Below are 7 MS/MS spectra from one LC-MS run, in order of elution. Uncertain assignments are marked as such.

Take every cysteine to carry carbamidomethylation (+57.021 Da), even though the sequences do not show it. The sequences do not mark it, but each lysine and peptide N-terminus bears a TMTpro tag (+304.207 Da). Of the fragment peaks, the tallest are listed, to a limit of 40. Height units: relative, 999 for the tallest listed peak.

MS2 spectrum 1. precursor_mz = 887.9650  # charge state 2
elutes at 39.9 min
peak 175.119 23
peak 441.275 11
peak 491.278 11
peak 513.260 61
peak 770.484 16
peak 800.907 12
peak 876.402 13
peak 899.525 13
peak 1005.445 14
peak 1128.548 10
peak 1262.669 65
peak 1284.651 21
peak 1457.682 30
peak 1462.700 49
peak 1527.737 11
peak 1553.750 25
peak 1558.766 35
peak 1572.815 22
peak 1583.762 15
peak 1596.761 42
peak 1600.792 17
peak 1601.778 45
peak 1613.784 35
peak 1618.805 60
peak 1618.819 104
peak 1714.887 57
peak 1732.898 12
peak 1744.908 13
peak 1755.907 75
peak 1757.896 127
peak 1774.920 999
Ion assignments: {"175.12": "y1", "513.26": "b2", "770.48": "y3", "800.91": "b8 2+", "876.40": "b5", "899.53": "y4", "1005.45": "b6", "1262.67": "y7", "1774.92": "precursor"}
Proposed sequence: ADFSEEYKR and a sodium ion in place of a proton (+21.982 Da), position not fixed by the fragments - uncertain

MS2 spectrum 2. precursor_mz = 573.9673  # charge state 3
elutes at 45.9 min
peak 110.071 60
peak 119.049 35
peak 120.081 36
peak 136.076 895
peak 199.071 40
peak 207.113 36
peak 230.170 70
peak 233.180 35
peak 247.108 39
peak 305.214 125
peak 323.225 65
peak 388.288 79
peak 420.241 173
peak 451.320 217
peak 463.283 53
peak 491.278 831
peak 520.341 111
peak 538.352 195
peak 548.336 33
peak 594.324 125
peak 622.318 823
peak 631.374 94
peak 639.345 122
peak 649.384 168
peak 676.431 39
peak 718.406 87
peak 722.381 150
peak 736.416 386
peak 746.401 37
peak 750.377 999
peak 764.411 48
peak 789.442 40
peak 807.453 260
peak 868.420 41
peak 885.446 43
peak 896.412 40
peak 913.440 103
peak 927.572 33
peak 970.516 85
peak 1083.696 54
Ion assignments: {"136.08": "imm(Y)", "199.07": "int. SE(-h2o)", "305.21": "intact tag", "420.24": "b1", "451.32": "y1", "463.28": "a2", "491.28": "b2", "520.34": "y2-H2O", "538.35": "y2", "594.32": "a3", "622.32": "b3", "631.37": "y3-H2O", "649.38": "y3", "718.41": "y4-H2O", "722.38": "a4", "736.42": "y4", "750.38": "b4", "789.44": "y5-H2O", "807.45": "y5", "885.45": "a5", "896.41": "b5-NH3", "913.44": "b5", "970.52": "y6"}
Proposed sequence: DAMQYASE(-h2o)SK - favoured or DAMQYASES(-h2o)K - outside chance
These differ only in where the modification sits.

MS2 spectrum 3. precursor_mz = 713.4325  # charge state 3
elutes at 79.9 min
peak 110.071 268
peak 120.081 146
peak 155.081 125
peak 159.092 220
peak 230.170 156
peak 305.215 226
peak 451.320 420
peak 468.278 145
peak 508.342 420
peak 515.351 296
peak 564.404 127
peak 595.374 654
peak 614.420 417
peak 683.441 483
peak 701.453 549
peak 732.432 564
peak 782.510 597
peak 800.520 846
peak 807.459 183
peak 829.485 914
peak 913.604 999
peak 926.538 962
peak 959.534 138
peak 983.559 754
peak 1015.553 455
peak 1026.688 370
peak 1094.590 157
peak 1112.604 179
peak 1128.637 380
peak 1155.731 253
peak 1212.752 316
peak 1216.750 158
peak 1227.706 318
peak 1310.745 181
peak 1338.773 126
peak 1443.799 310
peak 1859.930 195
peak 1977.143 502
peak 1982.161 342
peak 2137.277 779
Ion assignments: {"110.07": "imm(H)", "155.08": "int. GP", "305.22": "intact tag", "451.32": "y1", "508.34": "y2", "515.35": "b2", "595.37": "y3", "614.42": "b3", "683.44": "b4-H2O", "701.45": "b4", "732.43": "y4", "782.51": "b5-H2O", "800.52": "b5", "829.49": "y5", "913.60": "b6", "926.54": "y6", "983.56": "y7", "1026.69": "b7", "1094.59": "y8-H2O", "1112.60": "y8", "1155.73": "b8", "1212.75": "b9", "1338.77": "y10"}
Proposed sequence: PLVSVLLEGPPHSGK - secure
Modifications: only the fixed ones; Theoretical neutral mass: 2137.2756 Da; Residues the ladder does not order: P1-L2

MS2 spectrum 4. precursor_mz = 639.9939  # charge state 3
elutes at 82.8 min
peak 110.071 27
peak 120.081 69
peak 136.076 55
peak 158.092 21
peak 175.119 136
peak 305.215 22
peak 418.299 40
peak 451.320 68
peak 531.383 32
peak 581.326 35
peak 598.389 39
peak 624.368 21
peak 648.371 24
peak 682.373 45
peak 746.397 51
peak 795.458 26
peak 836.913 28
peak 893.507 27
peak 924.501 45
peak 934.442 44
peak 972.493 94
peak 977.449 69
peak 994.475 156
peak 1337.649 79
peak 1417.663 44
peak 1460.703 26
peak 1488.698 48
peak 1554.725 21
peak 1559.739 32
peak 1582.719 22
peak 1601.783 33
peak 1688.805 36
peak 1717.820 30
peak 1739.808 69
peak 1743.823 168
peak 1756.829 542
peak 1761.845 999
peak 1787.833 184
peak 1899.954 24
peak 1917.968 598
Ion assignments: {"120.08": "imm(F)", "158.09": "y1-NH3", "175.12": "y1", "305.22": "intact tag", "581.33": "b2", "682.37": "b3", "746.40": "y7", "795.46": "b4", "924.50": "b5", "977.45": "y9-NH3", "994.48": "y9", "1337.65": "y12", "1417.66": "b9", "1460.70": "a10", "1488.70": "b10", "1601.78": "b11", "1917.97": "precursor"}
Proposed sequence: FETLEPEMNALAAR with a sodium ion in place of a proton (+21.982 Da); the site is not settled - probable

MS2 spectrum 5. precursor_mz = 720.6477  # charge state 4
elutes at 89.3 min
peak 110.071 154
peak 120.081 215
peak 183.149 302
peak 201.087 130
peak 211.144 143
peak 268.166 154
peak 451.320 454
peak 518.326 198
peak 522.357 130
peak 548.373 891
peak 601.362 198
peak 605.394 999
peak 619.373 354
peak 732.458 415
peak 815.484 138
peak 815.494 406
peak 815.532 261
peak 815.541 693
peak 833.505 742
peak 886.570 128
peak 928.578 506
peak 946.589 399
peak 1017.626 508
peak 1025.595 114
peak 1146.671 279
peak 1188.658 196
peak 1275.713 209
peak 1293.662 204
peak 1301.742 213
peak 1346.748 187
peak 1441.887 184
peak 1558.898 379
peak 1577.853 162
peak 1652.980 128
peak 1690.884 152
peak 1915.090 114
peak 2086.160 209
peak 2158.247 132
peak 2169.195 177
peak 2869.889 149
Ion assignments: {"183.15": "int. PL-CO", "201.09": "int. AE", "211.14": "int. PL", "268.17": "int. PLG", "451.32": "y1", "518.33": "b2", "548.37": "y2", "601.36": "b3-H2O", "605.39": "y3", "619.37": "b3", "732.46": "b4", "815.49": "b5-H2O", "815.53": "y5", "833.51": "b5", "886.57": "y6", "928.58": "b6-H2O", "946.59": "b6", "1017.63": "b7", "1146.67": "b8", "1275.71": "b9", "1346.75": "b10", "1690.88": "b13"}
Proposed sequence: NVTLTLAEEASQEAETAPLGPK via the M+2 peak - secure
Modifications: only the fixed ones; Theoretical neutral mass: 2876.5628 Da; Residues the ladder does not order: N1-V2, S11-E13, A14-T16, P18-L19

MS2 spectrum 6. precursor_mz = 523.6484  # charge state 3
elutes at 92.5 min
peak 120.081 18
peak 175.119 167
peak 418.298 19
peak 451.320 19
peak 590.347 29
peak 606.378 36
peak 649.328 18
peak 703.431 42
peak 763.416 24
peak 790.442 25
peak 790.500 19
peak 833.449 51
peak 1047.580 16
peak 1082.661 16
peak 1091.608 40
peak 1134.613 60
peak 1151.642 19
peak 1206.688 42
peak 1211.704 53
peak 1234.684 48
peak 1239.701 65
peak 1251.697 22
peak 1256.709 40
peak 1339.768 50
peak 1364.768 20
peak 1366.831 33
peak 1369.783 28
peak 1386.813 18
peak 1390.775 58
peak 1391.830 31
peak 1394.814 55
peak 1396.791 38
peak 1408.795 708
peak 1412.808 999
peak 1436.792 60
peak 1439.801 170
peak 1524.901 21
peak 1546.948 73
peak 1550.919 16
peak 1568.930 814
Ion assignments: {"175.12": "y1", "418.30": "b1", "606.38": "b3", "649.33": "y6-NH3", "790.50": "b5", "833.45": "y8-NH3", "1047.58": "y10-NH3", "1134.61": "y11-NH3", "1151.64": "y11", "1366.83": "a11", "1394.81": "b11", "1568.93": "precursor"}
Proposed sequence: LSTIALALGVER with a sodium ion in place of a proton (+21.982 Da); the site is not settled - uncertain

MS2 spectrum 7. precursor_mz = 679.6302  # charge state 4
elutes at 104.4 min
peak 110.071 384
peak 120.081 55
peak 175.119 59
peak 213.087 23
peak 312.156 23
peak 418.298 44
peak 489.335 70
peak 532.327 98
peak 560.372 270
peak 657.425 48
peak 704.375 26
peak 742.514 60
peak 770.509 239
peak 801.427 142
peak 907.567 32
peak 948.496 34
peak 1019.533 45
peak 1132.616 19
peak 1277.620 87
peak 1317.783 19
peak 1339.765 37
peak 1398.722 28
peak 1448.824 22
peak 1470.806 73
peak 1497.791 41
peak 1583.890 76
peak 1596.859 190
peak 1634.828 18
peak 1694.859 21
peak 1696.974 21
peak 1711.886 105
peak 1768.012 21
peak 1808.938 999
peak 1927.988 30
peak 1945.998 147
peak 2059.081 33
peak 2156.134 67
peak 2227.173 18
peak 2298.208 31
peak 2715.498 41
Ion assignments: no assignments
Proposed sequence: unidentified

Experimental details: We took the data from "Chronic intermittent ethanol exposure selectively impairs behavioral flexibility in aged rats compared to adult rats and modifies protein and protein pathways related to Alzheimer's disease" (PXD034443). The sample comes from Rattus norvegicus. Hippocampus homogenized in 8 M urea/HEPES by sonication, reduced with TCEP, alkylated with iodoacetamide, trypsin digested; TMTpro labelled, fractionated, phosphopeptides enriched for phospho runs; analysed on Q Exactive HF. Experimental condition: material: hippocampus; time: young adult (8 weeks old at start); tmt mix: ethanol gavage and water gavage rats; fraction: 21. The digesting enzyme was trypsin. Instrument of acquisition: Q Exactive HF.